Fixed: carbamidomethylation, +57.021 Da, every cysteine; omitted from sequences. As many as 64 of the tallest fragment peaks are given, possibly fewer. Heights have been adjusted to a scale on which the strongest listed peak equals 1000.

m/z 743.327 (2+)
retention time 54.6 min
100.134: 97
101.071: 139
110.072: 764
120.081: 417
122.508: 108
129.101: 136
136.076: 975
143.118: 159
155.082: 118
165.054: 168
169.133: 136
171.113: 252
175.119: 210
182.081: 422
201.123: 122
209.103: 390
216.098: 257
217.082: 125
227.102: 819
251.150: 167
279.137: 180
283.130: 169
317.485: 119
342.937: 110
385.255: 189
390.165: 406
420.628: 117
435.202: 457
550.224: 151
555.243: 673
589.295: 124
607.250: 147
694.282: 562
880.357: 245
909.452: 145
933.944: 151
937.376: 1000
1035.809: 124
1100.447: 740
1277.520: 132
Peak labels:
  175.12 y1 +R
  435.20 y3 +ME
  550.22 y4 +N[Deamidated]
  607.25 y5 +G
  694.28 y6 +S
  880.36 y7 +W
  937.38 y8 +G
  1100.45 y9 +Y
  171.11 b2 +VA
  143.12 a2
  216.10 internal-SQ
  101.07 imm Q
  136.08 imm Y
Candidates:
1. VASQYGWSGN[Deamidated]MER 0.99
Modifications: deamidation on N10
Elemental formula: C63H92N18O22S
Bonds covered: 9 of 12
Observed mass: 1484.639 Da

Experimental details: Species: Homo sapiens. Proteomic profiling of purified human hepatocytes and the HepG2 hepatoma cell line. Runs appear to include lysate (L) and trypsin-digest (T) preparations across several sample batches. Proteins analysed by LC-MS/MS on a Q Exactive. Recorded for this sample: method: Q Exactive, LC-MS/MS. Precursors were fragmented using HCD.